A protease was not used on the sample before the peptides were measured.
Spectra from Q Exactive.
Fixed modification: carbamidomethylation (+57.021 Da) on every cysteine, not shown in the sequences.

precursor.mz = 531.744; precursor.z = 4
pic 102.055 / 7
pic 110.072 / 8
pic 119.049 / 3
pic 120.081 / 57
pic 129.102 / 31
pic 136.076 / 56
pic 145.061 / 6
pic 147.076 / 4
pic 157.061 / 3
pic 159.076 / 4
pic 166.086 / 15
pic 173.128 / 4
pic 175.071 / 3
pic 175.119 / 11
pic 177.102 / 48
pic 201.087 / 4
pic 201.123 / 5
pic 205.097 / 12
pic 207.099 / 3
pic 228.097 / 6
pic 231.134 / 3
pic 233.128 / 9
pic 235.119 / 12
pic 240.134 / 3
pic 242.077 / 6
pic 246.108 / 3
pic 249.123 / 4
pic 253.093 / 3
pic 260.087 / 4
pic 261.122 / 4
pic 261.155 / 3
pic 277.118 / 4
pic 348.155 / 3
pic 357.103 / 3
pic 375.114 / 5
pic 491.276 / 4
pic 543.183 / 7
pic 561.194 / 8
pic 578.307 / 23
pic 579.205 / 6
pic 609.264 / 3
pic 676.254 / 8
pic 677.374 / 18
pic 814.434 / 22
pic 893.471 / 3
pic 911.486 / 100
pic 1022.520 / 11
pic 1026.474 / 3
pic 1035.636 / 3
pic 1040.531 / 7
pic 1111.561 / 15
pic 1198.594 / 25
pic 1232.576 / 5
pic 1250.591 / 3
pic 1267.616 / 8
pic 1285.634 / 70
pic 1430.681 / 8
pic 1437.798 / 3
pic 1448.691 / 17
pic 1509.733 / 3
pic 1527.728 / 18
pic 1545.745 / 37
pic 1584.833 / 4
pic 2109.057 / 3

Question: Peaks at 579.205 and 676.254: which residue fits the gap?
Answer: With a residue mass of 97.053, proline (P) matches the gap of 97.049.

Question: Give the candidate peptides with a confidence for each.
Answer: GFGSDDPYSSAEPHVSGMKR
Match probability: 99%

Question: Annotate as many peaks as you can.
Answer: 911.486 = y8 | 1285.634 = y12 | 120.081 = imm(F) | 136.076 = imm(Y) | 177.102 = a2 | 1545.745 = y14 | 1198.594 = y11 | 578.307 = y5 | 814.434 = y7 | 1527.728 = y14-H2O | 677.374 = y6 | 1448.691 = y13 | 1111.561 = y10 | 205.097 = b2 | 235.119 = int PH | 1022.520 = y9-H2O | 175.119 = y1 | 233.128 = int PY-CO | 1430.681 = y13-H2O | 561.194 = b6-H2O | 676.254 = b7 | 110.072 = imm(H) | 1267.616 = y12-H2O | 1040.531 = y9 | 102.055 = imm(E) | 228.097 = int SSA-H2O | 242.077 = int GSD-H2O | 145.061 = int GS | 579.205 = b6 | 375.114 = int GSDD | 147.076 = int SS-CO | 261.122 = int PY | 491.276 = y4 | 159.076 = int SA | 201.087 = int AE | 260.087 = int GSD | 246.108 = int SSA | 348.155 = int PYS | 175.071 = int SS | 157.061 = int SS-H2O | 893.471 = y8-H2O